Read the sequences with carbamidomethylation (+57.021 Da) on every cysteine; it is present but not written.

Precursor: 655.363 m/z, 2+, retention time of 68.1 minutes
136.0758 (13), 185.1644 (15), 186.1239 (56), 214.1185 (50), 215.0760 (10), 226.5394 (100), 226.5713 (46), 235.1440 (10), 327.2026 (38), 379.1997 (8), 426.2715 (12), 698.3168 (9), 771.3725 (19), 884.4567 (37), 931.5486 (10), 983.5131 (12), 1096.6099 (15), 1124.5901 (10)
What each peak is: 136.0758 immonium Y; 186.1239 a2; 214.1185 b2; 327.2026 b3; 379.1997 y3; 426.2715 b4; 771.3725 y7; 884.4567 y8; 983.5131 y9; 1096.6099 y10
Putative peptide: NVLVIGTYAMTK
Assignment confidence: 0.90
PTMs: none
Calculated mass: 1308.7112 Da
Share of listed intensity explained: 56%
Bonds covered: 5 of 11
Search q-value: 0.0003
Order not shown by the fragments: N1-V2, G6-A9, M10-K12

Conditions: The study asks which enzymes the thermophilic anaerobic bacterium Fervidobacterium sp. 21710 uses to degrade chicken feather keratin. Cells were grown with feather or glucose as sole carbon source, and both the cellular proteome and the exoproteome were analysed by label-free shotgun proteomics and compared between feather and glucose cultures. Proteins extracted by bead-beating, short SDS-PAGE migration, single band excised, cysteines alkylated, trypsin digestion; peptides analysed on Orbitrap Exploris 480 in data-dependent mode; spectral counting. Experimental condition: organism: Fervidobacterium sp; strain: DSM 21710; genome: CP126500. The protease used was trypsin. What were the spectra measured on? Orbitrap Exploris 480.